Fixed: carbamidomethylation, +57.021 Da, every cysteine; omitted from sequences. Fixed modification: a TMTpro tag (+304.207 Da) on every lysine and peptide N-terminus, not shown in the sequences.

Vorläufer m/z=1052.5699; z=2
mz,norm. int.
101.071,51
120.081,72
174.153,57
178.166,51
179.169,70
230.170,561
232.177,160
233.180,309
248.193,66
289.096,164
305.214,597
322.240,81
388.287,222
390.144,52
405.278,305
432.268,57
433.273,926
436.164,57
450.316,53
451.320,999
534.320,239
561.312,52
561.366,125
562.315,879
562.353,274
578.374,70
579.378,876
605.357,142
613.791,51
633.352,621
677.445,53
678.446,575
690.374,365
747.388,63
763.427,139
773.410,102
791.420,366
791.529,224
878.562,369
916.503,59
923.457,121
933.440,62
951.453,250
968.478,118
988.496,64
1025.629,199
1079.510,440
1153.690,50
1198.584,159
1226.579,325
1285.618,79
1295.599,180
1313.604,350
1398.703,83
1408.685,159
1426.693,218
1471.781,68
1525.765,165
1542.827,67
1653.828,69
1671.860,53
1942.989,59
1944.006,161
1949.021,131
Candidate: QEAGTCQFSLVQK (almost certain)
Formula: C79[13C]14H152N20[15N]4O28S | Calculated mass: 2103.1280 Da | Bonds covered: 12 of 12 | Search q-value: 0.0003 | Observed mass: 2103.125 Da | Stretches of unproven order: none
Peak assignments: 451.320 (y1) | 579.378 (y2) | 678.446 (y3) | 791.529 (y4) | 878.562 (y5) | 1025.629 (y6) | 1153.690 (y7) | 1471.781 (y10) | 1542.827 (y11) | 1671.860 (y12) | 433.273 (b1) | 562.315 (b2) | 633.352 (b3) | 690.374 (b4) | 791.420 (b5) | 951.453 (b6) | 1079.510 (b7) | 1226.579 (b8) | 1313.604 (b9) | 1426.693 (b10) | 1525.765 (b11) | 1653.828 (b12) | 561.366 (y2-H2O) | 562.353 (y2-NH3) | 773.410 (b5-H2O) | 933.440 (b6-H2O) | 1295.599 (b9-H2O) | 1408.685 (b10-H2O) | 405.278 (a1) | 534.320 (a2) | 605.357 (a3) | 763.427 (a5) | 923.457 (a6) | 1198.584 (a8) | 1285.618 (a9) | 1398.703 (a10) | 289.096 (int. CQ) | 390.144 (int. TCQ) | 436.164 (int. CQF) | 101.071 (Q immonium) | 120.081 (F immonium) | 305.214 (intact tag)

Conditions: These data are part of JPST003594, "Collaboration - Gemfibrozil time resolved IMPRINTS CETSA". The sample derives from Homo sapiens. Sample details: strain: PC3; fraction: 12. Proteins were proteolysed with trypsin. Acquisition: HCD on Q Exactive.